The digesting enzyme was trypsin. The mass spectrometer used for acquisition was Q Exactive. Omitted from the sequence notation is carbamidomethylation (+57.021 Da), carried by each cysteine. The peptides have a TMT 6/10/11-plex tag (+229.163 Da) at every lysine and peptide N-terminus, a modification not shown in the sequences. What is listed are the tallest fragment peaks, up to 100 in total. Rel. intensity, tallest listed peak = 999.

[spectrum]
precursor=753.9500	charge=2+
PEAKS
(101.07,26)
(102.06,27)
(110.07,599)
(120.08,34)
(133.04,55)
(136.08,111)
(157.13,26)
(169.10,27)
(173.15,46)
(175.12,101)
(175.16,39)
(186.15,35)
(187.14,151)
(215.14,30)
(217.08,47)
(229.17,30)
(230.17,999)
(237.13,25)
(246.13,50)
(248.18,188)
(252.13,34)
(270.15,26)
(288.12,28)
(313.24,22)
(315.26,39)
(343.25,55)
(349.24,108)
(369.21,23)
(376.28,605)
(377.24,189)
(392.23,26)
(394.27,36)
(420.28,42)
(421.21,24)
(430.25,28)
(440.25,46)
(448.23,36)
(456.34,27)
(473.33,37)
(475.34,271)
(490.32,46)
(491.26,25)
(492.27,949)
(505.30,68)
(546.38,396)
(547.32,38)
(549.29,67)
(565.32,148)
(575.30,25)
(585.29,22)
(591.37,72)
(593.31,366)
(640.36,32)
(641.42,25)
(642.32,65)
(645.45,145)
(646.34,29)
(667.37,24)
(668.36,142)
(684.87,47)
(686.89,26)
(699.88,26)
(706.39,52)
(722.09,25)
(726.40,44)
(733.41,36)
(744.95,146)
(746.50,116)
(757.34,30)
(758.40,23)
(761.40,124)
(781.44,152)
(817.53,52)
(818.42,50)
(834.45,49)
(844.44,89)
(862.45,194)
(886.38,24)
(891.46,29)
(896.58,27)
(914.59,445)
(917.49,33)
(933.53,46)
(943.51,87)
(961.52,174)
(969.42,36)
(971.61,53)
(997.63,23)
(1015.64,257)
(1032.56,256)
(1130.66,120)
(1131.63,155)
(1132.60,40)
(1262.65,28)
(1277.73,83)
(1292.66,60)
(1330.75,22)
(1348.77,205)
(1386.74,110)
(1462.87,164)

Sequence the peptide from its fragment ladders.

Precursor m/z 753.9500, charge 2+, neutral mass 1505.885 Da.

y series from the C-terminal end, starting value H2O + H+ (19.018):
y1 376.28: +357.26 = K(+229.16)
y2 475.34: +99.06 = V
y3 546.38: +71.04 = A
y4 645.45: +99.07 = V
y5 746.50: +101.05 = T
y6 817.53: +71.03 = A
y7 914.59: +97.06 = P
y8 1015.64: +101.05 = T
y9 1130.66: +115.02 = D
Gap between the last y ion and the whole peptide (MH+): 376.23 = F with the terminal +229.16

Here is the b series, read from the N-terminus and starting from a proton (1.007):
b1 377.24: +376.23 = F with the terminal +229.16
b2 492.27: +115.03 = D
b3 593.31: +101.04 = T
b5 761.40: +168.09 = a gap (could be A + P, in either order)
b6 862.45: +101.05 = T
b7 961.52: +99.07 = V
b8 1032.56: +71.04 = A
b9 1131.63: +99.07 = V
Whole peptide (MH+, less water) minus the last b ion: 357.25 = K(+229.16)

The matched sequence, FDTPATVAVK, has a theoretical mass of 1505.886 Da.

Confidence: 0.99
Marked peaks:
| m/z | ion |
|---|---|
| 120.08 | F immonium |
| 169.10 | int PA |
| 217.08 | int DT |
| 230.17 | intact tag |
| 252.13 | int TPA-H2O |
| 270.15 | int TPA |
| 349.24 | a1 |
| 369.21 | int PATV |
| 376.28 | y1 |
| 377.24 | b1 |
| 440.25 | int PATVA |
| 475.34 | y2 |
| 492.27 | b2 |
| 546.38 | y3 |
| 565.32 | a3 |
| 575.30 | b3-H2O |
| 593.31 | b3 |
| 645.45 | y4 |
| 733.41 | a5 |
| 744.95 | precursor-H2O++ |
| 746.50 | y5 |
| 761.40 | b5 |
| 817.53 | y6 |
| 834.45 | a6 |
| 844.44 | b6-H2O |
| 862.45 | b6 |
| 896.58 | y7-H2O |
| 914.59 | y7 |
| 933.53 | a7 |
| 943.51 | b7-H2O |
| 961.52 | b7 |
| 997.63 | y8-H2O |
| 1015.64 | y8 |
| 1032.56 | b8 |
| 1130.66 | y9 |
| 1131.63 | b9 |